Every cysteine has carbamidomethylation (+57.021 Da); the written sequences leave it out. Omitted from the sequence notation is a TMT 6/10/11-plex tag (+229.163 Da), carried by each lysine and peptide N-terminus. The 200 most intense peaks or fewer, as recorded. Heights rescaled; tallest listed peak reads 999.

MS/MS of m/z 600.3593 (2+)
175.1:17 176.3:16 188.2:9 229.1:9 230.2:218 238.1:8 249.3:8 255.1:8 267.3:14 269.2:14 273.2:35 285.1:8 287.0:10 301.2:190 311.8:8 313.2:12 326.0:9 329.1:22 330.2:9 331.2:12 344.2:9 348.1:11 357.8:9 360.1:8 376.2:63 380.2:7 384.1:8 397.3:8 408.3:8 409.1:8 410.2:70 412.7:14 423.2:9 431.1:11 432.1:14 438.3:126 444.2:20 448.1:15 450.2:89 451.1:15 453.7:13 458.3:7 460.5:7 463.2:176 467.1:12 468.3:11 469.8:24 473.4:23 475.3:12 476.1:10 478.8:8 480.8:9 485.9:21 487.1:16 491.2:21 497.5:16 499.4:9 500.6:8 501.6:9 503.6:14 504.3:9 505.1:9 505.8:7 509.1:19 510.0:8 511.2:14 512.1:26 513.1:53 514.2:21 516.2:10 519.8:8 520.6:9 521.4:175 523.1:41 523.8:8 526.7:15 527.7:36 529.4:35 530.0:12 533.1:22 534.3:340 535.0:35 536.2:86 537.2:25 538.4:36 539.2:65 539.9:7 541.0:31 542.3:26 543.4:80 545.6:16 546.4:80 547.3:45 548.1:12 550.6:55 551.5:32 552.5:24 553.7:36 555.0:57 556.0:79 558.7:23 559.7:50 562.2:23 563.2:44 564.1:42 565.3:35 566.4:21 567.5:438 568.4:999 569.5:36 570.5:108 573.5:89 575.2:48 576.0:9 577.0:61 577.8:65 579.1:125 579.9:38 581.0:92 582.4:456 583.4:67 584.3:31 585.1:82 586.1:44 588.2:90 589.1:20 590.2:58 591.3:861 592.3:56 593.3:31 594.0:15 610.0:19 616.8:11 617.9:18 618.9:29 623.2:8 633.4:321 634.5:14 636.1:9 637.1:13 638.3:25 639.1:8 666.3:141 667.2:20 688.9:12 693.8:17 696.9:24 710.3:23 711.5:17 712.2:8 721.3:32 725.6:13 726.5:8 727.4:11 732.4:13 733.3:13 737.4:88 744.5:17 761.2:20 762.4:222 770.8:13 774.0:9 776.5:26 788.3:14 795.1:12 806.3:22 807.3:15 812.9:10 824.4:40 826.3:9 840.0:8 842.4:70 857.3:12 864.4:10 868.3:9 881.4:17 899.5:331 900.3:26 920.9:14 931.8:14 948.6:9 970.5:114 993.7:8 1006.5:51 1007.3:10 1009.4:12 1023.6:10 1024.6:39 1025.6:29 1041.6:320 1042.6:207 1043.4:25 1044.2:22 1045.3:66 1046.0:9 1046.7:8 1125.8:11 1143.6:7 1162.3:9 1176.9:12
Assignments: 273.2 [a1+] | 301.2 [b1+] | 376.2 [y1+] | 410.2 [a2+] | 438.3 [b2+] | 450.2 [y6++] | 463.2 [y2+] | 534.3 [y3+] | 539.2 [a3+] | 567.5 [b3+] | 591.3 [parent-H2O++] | 633.4 [y4+] | 634.5 [y4+ 13C] | 666.3 [b4+] | 667.2 [b4+ 13C] | 737.4 [b5+] | 762.4 [y5+] | 824.4 [b6+] | 899.5 [y6+] | 900.3 [y6+ 13C]
Leading candidate: AHEVASK (very high, 99%)
Modifications: only the fixed ones
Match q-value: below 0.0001
Precursor neutral mass: 1198.704 Da

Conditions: Derived from Rattus norvegicus. The sample: strain: Han Wistar (RjHan:WI); time: 12 weeks on diet; diet: CDAA and CSAA animals mixed in one TMT plex. Peptides were generated by digestion with trypsin. The instrument was Orbitrap Fusion Lumos, and the fragmentation method was CID. Low-resolution MS/MS; allow 0.5 m/z on fragment masses.